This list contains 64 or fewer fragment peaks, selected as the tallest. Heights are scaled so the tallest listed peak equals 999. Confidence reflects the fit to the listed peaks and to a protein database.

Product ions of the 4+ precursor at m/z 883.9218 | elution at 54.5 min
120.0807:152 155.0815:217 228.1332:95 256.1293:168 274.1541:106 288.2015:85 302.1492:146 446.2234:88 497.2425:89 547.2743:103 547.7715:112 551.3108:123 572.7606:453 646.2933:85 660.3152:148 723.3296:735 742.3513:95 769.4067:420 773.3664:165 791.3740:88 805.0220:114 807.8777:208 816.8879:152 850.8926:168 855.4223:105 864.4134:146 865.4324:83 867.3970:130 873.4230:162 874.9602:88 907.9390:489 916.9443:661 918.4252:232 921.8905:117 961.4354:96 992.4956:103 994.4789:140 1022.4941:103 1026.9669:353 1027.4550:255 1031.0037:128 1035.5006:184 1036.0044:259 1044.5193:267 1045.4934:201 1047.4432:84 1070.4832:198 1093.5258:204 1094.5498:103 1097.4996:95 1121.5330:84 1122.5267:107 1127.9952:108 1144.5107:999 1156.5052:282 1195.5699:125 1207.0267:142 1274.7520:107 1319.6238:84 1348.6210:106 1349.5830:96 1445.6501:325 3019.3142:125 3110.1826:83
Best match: RPASGADSLHTPEPESLSPGTPGFPEQEEDELR (firm, 99%)
Mods: none; Elemental formula: C150H230N42O57; Monoisotopic mass: 3531.6390 Da; Precursor mass error: +5.4 ppm; From protein: Anion exchange protein 2 (Slc4a2, P13808)
Peak identities: 120.0807 -> imm(F), 155.0815 -> internal-PG, 256.1293 -> internal-PAS, 288.2015 -> y2, 302.1492 -> internal-PGF, 547.2743 -> b11++, 547.7715 -> b11++ isotope, 572.7606 -> y9++, 646.2933 -> y10++, 660.3152 -> b13++, 723.3296 -> y12++, 742.3513 -> b8, 773.3664 -> b15++, 807.8777 -> b16-H2O++, 816.8879 -> b16++, 850.8926 -> y15++, 855.4223 -> b9, 864.4134 -> b17-H2O++, 873.4230 -> b17++, 907.9390 -> b18-H2O++, 916.9443 -> b18++, 918.4252 -> y7, 992.4956 -> b10, 994.4789 -> y18++, 1035.5006 -> b21-H2O++, 1036.0044 -> b21-NH3++, 1044.5193 -> b21++, 1047.4432 -> y8, 1093.5258 -> b11, 1121.5330 -> b23++, 1144.5107 -> y9, 1319.6238 -> b13, 1348.6210 -> y11, 1445.6501 -> y12

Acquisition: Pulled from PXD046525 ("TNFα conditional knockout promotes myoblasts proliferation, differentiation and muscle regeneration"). Organism(s): Mus musculus. Sample conditions: material: primary myoblasts; genotype: floxed control (Tnf flox); time: 2 days differentiation; extract: cytoplasmic protein fraction. For digestion, trypsin was used. The peptide ions were fragmented by HCD; the mass spectrometer was Orbitrap Exploris 480.